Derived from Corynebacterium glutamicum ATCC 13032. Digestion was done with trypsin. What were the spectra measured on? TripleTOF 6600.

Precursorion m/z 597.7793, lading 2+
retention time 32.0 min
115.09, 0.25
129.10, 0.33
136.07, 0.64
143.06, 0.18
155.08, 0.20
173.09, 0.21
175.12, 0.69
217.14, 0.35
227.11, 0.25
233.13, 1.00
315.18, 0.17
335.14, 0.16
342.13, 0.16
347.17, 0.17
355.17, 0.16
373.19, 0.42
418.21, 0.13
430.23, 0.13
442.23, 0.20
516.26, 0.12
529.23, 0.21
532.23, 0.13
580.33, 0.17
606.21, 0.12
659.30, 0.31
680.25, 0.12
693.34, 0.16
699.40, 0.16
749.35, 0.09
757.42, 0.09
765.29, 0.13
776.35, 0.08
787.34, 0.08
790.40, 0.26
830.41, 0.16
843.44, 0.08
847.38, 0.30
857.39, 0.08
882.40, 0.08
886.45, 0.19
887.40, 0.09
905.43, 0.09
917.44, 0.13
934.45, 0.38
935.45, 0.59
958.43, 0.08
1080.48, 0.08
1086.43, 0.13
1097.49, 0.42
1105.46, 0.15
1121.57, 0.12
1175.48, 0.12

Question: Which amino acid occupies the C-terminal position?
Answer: Arginine [R].

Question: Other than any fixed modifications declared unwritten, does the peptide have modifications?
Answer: No modification to report.

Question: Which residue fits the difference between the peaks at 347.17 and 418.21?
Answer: Here the gap is 71.04, a match for alanine (A) with its residue mass of 71.04.

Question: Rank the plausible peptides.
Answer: PYSGPFQAGDR
Conf.: 0.99

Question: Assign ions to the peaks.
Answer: 136.07 immonium Y; 175.12 y1+; 233.13 a2+; 347.17 y3+; 373.19 int(PFQ); 418.21 y4+; 529.23 y5-NH3+; 693.34 y6+; 790.40 y7+; 887.40 b9-H2O+; 905.43 b9+; 934.45 y9+; 1080.48 y10-NH3+; 1097.49 y10+